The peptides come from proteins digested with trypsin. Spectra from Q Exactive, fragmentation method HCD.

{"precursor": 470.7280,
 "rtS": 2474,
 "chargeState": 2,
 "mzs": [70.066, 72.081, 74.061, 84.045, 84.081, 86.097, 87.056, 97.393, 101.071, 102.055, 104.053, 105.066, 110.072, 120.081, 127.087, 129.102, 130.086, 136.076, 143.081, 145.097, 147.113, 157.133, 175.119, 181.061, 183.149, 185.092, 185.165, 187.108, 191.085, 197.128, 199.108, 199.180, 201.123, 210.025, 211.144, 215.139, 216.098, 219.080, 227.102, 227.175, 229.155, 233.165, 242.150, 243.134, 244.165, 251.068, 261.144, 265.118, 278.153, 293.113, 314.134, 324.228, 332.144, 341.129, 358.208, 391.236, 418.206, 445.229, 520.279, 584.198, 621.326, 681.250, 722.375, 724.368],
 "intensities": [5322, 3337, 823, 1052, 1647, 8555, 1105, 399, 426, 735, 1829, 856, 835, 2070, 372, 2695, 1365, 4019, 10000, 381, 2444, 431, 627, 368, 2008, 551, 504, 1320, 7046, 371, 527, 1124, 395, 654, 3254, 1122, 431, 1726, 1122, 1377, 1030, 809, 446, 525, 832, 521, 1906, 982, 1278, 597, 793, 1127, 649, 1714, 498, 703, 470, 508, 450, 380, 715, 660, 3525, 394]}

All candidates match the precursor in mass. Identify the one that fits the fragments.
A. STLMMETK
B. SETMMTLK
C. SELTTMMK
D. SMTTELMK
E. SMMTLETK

Option D, SMTTELMK. b and y ions matched in the spectrum: 1 for A, 3 for B, 3 for C, 7 for D and 3 for E.

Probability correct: 99%
Fragment annotation:
74.061: imm(T)
84.045: imm(E-18)
84.081: imm(K-17)
86.097: imm(L/I)
102.055: imm(E)
104.053: imm(M)
129.102: y1-18
130.086: y1-17
147.113: y1
191.085: a2
219.080: b2
278.153: y2
314.134: internal TTE-18
332.144: internal TTE
391.236: y3
418.206: y7-18^2
445.229: internal TTEL
520.279: y4
621.326: y5
722.375: y6